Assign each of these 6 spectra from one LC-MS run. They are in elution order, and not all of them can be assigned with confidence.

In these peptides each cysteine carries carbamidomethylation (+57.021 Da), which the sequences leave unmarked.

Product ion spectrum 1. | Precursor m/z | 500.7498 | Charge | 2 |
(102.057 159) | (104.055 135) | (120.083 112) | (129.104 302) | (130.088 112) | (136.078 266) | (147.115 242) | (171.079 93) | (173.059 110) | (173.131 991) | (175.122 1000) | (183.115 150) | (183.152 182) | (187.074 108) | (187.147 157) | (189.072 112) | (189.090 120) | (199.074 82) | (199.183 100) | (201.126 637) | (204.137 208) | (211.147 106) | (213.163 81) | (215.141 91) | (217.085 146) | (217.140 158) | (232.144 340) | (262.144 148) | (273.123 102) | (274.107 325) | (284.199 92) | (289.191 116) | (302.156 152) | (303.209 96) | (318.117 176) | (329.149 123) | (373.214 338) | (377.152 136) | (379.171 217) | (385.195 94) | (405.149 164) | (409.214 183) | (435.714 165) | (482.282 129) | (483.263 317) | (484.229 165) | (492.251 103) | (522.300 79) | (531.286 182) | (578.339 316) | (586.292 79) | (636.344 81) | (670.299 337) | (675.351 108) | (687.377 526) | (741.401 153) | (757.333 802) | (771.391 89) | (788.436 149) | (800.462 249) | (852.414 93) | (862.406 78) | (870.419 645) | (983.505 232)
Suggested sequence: GN[Deamidated]SYGFAVGK
Conf.: 90%
Competing matches: n/a
Matched intensity: 15%; Cleavages seen: 6 of 9
Labelled peaks:
147.12	y1
204.14	y2
303.21	y3
578.34	y6
741.40	y7
173.06	b2
129.10	y1-18
130.09	y1-17
405.15	b4-18
120.08	imm(F)
136.08	imm(Y)

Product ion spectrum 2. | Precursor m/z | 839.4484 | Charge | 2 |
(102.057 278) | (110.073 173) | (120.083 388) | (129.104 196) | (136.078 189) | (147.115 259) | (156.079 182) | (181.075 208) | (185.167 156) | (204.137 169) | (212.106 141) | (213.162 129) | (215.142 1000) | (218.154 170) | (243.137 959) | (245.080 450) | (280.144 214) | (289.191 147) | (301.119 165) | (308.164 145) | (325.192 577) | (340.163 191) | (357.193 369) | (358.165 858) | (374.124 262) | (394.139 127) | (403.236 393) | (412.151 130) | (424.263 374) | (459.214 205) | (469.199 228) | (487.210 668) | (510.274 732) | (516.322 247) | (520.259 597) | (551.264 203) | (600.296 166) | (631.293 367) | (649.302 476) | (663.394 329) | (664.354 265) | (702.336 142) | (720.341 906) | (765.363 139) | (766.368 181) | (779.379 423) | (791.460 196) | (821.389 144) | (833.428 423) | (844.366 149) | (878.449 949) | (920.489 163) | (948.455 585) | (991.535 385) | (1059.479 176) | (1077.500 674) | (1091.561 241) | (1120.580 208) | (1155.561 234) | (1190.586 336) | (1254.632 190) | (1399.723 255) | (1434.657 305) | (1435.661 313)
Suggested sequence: NPIVVGEQMTVPSVAH
Conf.: 85%
Competing matches: n/a
Matched intensity: 14%; Cleavages seen: 6 of 15
Labelled peaks:
156.08	y1
510.27	y5
1155.56	y11
1254.63	y12
212.11	b2
325.19	b3
424.26	b4
308.16	b3-17
102.06	imm(E)
110.07	imm(H)

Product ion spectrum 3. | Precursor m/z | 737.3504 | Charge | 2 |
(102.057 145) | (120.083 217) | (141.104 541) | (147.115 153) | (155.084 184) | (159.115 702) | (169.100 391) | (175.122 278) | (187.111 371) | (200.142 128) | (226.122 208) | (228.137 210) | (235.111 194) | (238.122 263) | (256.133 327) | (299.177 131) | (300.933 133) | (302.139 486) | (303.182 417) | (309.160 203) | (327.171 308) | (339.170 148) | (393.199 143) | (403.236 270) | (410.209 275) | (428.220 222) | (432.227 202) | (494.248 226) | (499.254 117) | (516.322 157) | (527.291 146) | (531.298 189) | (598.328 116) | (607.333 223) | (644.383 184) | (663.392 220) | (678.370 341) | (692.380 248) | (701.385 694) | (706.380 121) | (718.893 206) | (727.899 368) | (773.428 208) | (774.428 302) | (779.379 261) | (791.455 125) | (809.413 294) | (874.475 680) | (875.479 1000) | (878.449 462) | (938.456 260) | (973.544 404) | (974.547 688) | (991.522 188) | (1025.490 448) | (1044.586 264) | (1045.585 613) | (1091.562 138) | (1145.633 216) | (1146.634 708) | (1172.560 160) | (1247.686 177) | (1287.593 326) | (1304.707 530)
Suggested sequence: SVDFSEMALTMSR
Conf.: 99%
Competing matches: n/a
Matched intensity: 26%; Cleavages seen: 10 of 12
Labelled peaks:
175.12	y1
393.20	y3
494.25	y4
607.33	y5
678.37	y6
809.41	y7
938.46	y8
1025.49	y9
1172.56	y10
1287.59	y11
187.11	b2
302.14	b3
169.10	b2-18
159.12	a2
102.06	imm(E)
120.08	imm(F)

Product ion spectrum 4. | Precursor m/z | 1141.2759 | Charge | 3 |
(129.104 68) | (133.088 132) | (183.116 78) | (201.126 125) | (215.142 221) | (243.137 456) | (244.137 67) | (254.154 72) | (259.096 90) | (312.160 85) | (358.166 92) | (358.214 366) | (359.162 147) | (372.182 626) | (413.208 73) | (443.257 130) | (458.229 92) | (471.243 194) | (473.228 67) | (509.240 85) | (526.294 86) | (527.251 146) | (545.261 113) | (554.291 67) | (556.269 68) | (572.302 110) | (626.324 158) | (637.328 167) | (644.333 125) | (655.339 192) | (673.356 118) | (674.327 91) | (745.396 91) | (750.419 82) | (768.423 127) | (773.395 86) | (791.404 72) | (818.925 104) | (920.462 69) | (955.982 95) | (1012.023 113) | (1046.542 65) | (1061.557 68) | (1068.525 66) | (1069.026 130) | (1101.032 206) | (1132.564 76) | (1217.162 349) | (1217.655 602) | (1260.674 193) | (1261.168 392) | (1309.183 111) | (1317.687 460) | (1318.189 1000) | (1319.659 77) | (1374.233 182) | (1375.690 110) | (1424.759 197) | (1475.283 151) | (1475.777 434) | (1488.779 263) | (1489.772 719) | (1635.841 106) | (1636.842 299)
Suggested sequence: LEEVTTINSPTLVIAGENDVFRPETFSELAK isolated at M+2
Conf.: 90%
Competing matches: n/a
Matched intensity: 55%; Cleavages seen: 10 of 30
Labelled peaks:
1012.02	y18^2
1061.56	y19^2
1217.16	y22^2
1260.67	y23^2
1317.69	y24^2
1374.23	y25^2
1424.76	y26^2
1475.28	y27^2
243.14	b2
372.18	b3
572.30	b5
129.10	y1-18
201.13	y2-17
443.26	y4-17
1309.18	y24-17^2
554.29	b5-18
655.34	b6-18
768.42	b7-18
215.14	a2
358.17	EEV internal
1217.66	y22^2 M+1
1261.17	y23^2 M+1
1318.19	y24^2 M+1
1475.78	y27^2 M+1

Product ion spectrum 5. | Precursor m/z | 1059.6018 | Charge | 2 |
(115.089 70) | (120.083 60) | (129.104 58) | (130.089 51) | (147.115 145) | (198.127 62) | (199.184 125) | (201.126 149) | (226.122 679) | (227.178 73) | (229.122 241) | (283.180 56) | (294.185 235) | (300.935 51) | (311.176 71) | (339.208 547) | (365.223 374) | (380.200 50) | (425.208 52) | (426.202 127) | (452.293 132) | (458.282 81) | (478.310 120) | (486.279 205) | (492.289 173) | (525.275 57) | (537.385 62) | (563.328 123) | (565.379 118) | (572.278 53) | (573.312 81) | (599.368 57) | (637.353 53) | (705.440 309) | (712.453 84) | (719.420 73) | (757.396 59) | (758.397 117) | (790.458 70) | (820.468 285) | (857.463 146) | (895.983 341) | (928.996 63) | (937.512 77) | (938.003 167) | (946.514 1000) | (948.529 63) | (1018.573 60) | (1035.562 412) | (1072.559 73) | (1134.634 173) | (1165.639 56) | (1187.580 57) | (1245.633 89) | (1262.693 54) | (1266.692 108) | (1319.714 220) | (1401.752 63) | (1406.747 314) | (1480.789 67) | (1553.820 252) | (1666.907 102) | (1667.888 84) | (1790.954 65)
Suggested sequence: LLPQLFSGQVSQN[Deamidated]GGLIAFK
Conf.: 99%
Competing matches: n/a
Matched intensity: 68%; Cleavages seen: 15 of 19
Labelled peaks:
147.12	y1
294.19	y2
365.22	y3
478.31	y4
705.44	y7
820.47	y8
948.53	y9
1035.56	y10
1134.63	y11
1262.69	y12
1319.71	y13
1406.75	y14
1553.82	y15
1666.91	y16
946.51	y18^2
227.18	b2
452.29	b4
565.38	b5
712.45	b6
129.10	y1-18
130.09	y1-17
937.51	y18-18^2
938.00	y18-17^2
199.18	a2
537.39	a5
198.13	PQ-28 internal
226.12	PQ internal
339.21	LPQ internal
486.28	PQLF internal
573.31	PQLFS internal
120.08	imm(F)

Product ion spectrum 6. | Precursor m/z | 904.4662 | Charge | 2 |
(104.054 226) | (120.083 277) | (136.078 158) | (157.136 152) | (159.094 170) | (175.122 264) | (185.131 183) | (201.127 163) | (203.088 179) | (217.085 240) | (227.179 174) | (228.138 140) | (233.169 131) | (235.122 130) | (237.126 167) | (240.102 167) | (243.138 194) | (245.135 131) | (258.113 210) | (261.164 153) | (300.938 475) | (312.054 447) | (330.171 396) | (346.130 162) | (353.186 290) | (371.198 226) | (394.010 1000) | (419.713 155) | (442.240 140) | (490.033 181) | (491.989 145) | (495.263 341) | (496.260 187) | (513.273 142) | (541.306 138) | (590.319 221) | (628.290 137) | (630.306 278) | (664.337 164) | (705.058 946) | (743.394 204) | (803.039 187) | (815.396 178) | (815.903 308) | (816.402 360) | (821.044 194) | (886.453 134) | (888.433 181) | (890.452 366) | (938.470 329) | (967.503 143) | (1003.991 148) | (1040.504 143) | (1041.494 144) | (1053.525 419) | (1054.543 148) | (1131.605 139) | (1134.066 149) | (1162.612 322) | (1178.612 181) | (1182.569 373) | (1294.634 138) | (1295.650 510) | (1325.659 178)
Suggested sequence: EGLNVLEYFISSH[Oxidation]GAR
Conf.: 35%
Competing matches: n/a
Labelled peaks:
175.12	y1
630.31	y6
743.39	y7
890.45	y8
1053.53	y9
1182.57	y10
1295.65	y11
513.27	b5
1178.61	b10
495.26	b5-18
120.08	imm(F)
136.08	imm(Y)

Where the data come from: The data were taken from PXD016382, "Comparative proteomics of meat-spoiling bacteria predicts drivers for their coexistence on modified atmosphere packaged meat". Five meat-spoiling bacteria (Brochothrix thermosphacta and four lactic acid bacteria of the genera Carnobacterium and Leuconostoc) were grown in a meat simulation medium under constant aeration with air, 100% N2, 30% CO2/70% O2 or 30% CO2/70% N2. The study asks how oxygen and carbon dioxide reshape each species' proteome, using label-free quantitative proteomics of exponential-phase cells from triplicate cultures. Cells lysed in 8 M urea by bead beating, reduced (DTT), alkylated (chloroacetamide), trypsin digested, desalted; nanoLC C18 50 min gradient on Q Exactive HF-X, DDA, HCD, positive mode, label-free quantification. Conditions of this sample: material: bacterial cells; medium: meat simulation medium; time: exponential growth phase. Cleavage enzyme: trypsin. Acquisition details: instrument Q Exactive HF-X, fragmentation HCD.